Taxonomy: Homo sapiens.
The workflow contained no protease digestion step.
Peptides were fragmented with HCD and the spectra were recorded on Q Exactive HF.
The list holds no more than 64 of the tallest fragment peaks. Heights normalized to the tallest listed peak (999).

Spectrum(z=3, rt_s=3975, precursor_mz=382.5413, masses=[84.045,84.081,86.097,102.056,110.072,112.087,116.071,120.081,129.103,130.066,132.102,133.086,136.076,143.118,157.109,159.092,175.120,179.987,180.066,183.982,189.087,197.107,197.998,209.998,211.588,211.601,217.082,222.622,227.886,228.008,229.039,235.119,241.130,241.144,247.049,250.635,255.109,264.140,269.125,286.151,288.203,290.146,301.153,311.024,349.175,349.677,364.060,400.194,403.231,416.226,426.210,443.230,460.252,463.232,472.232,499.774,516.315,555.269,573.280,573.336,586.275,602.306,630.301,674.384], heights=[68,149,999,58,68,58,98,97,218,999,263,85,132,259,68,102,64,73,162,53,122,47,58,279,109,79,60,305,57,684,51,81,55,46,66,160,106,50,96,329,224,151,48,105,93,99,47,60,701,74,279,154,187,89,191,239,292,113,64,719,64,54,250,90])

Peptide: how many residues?
9 residues in total.

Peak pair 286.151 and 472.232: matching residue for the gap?
Gap: 186.081 | Match: tryptophan (W) | Residue mass: 186.079

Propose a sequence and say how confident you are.
REWTGIDRL (prob. 99%)

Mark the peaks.
  132.102 y1
  288.203 y2
  403.231 y3
  516.315 y4
  573.336 y5
  674.384 y6
  286.151 b2
  472.232 b3
  573.280 b4
  630.301 b5
  269.125 b2-NH3
  555.269 b4-H2O
  602.306 a5
  84.045 imm(E-H2O)
  86.097 imm(L/I)
  102.056 imm(E)
  112.087 imm(R-NH3)
  159.092 imm(W)